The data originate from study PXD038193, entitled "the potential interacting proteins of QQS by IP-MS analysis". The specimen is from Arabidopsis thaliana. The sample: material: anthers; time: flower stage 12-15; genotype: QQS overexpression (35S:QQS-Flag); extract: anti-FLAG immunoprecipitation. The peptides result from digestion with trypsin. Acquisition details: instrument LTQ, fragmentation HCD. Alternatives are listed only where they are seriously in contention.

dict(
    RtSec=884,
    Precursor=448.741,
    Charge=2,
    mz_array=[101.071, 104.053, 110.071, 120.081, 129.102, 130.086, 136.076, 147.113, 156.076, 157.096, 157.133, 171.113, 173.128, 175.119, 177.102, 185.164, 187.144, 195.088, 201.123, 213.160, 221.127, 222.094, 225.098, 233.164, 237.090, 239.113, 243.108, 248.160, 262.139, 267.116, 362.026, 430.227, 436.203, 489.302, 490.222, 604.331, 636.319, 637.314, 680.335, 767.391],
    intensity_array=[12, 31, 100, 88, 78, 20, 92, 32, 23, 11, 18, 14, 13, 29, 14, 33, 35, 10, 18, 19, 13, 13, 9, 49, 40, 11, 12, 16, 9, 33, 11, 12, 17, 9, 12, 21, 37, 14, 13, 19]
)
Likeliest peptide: FITVSSDK [confident]
PTMs: none | Molecular formula: C40H65N9O14 | Monoisotopic mass: 895.4651 Da | Cleavages seen: 4 of 7 | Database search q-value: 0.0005 | Precursor neutral mass: 895.467 Da
Identified fragments: 147.113 = y1 | 262.139 = y2 | 436.203 = y4 | 636.319 = y6 | 129.102 = y1-H2O | 130.086 = y1-NH3 | 233.164 = a2 | 120.081 = imm(F)